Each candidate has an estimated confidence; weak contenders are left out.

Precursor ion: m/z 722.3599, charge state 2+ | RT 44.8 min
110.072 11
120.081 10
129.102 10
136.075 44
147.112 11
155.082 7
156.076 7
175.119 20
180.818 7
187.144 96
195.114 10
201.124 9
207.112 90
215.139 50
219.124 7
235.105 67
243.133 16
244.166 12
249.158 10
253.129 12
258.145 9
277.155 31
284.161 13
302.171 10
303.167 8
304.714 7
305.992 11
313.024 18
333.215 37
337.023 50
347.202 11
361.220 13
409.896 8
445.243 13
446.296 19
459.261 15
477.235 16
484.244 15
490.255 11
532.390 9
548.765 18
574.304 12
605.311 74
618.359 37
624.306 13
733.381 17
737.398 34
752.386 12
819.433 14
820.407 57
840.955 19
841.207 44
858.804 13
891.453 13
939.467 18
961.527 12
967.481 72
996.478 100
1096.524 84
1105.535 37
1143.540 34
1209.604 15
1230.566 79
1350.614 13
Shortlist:
  AYIEFSDKESVR: 99%
PTMs: none
Formula: C64H98N16O22
Calculated mass: 1442.7042 Da
Mass error: +0.8 ppm
Protein's organism: Homo sapiens
Ions assigned: a2 207.112; y9 1096.524; y10(2+) 605.311; y8 967.481; b2 235.105; y7 820.407; internal IE-CO 215.139; Y immonium 136.075; y5 618.359; internal YI 277.155; y1 175.119; y9(2+) 548.765; y6 733.381; internal IE 243.133; b4 477.235; y8(2+) 484.244; y10 1209.604; y3 361.220; b5 624.306; y4 490.255; internal YI-CO 249.158; F immonium 120.081; internal KE 258.145

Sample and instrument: The sample was sourced from Homo sapiens. Fragmentation was done with HCD.